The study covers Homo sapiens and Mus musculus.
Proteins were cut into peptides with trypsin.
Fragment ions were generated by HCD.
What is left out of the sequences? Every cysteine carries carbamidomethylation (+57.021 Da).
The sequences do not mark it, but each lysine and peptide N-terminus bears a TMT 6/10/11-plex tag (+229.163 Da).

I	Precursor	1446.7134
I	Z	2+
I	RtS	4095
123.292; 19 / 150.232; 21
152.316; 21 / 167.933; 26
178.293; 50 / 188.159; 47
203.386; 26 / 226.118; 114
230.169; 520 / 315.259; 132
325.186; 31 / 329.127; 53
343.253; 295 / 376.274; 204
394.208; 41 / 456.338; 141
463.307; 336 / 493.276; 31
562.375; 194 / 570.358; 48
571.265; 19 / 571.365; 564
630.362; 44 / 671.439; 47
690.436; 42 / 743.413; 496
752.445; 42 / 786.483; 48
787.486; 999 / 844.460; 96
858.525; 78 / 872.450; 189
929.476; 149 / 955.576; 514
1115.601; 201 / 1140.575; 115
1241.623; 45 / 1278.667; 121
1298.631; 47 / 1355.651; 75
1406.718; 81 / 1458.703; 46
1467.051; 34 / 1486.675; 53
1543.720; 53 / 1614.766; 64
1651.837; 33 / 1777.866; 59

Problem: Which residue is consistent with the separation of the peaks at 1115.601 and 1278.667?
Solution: Gap of 163.066 observed, consistent with residue mass 163.063 for tyrosine (Y).

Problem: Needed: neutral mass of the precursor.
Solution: With 1.00728 as the proton mass, (m/z − 1.00728) × 2 = 2891.412 Da.

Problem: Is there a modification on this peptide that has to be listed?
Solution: No, there is none to report.

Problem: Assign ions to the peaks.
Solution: 376.274: y1 +K; 463.307: y2 +S; 562.375: y3 +V; 690.436: y4 +Q; 787.486: y5 +P; 858.525: y6 +A; 955.576: y7 +P; 1115.601: y8 +C; 1278.667: y9 +Y; 1406.718: y11 +GA; 343.253: b1 +L; 456.338: b2 +L; 571.365: b3 +D; 743.413: b5 +GD; 872.450: b6 +E; 929.476: b7 +G; 1140.575: b9 +PN; 1241.623: b10 +T; 1298.631: b11 +G; 1355.651: b12 +G; 1543.720: b14 +MG; 1614.766: b15 +A; 315.259: a1; 844.460: a6; 226.118: internal PQ; 325.186: internal PQV; 329.127: internal CPA; 394.208: internal PAPQ; 493.276: internal PAPQV; 230.169: tag ion

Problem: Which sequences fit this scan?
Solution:
1. LLDGDEGPNTGGMGAYCPAPQVSK (confidence 99%)

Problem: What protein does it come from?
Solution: Trifunctional purine biosynthetic protein adenosine-3 (Gart, Q64737, Mus musculus), residues 221 to 244.

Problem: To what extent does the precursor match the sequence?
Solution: Calculated m/z 1446.7172 implies an error of -2.7 ppm.